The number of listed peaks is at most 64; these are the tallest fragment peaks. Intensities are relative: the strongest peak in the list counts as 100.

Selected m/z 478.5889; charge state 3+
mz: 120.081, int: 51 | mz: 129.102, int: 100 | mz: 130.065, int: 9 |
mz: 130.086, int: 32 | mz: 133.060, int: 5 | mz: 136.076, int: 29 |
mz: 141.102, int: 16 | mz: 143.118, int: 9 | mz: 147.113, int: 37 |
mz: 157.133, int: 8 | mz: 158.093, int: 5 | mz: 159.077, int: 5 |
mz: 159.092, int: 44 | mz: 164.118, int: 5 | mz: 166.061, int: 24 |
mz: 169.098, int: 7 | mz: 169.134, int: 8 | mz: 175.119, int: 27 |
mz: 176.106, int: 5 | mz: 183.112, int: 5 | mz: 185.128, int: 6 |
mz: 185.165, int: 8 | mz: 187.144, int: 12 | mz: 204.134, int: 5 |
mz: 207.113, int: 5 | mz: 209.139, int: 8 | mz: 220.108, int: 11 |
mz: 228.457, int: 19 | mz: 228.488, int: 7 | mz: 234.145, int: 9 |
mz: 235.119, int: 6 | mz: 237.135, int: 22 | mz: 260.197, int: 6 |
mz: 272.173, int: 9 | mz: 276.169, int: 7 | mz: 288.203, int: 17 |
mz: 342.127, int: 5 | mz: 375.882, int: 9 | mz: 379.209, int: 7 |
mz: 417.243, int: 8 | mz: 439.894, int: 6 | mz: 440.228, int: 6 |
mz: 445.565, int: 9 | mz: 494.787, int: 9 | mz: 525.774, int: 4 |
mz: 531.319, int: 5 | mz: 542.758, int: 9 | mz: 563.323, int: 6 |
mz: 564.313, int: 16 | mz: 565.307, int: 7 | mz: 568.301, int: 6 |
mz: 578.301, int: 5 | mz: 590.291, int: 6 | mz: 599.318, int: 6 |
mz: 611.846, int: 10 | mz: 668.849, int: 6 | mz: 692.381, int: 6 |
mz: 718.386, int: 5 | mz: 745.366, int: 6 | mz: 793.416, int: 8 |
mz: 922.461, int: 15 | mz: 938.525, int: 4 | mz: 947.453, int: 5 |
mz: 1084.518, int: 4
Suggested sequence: VHFKETQFELR
Posterior probability: 0.99
Modified residues: none; Error: -1.0 ppm; Share of listed intensity explained: 26%; Protein match: Band 4.1-like protein 4A (EPB41L4A, Q9HCS5); Taxon: Homo sapiens; Observed mass: 1432.745 Da; Residues the ladder does not order: none
Peak annotations:
120.081 → immonium F
158.093 → y1-NH3
175.119 → y1
209.139 → a2
237.135 → b2
288.203 → y2
417.243 → y3
445.565 → y10 3+
525.774 → y8 2+
564.313 → y4
599.318 → y9 2+
692.381 → y5
793.416 → y6
922.461 → y7

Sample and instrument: The sample under study is from Homo sapiens. Sample conditions: strain: HEK-293T; material: nuclear extract; extract: mNeonGreen-Trap immunoprecipitation. Digestion protease: trypsin. Mass spectrometer Orbitrap Exploris 480, fragmentation HCD.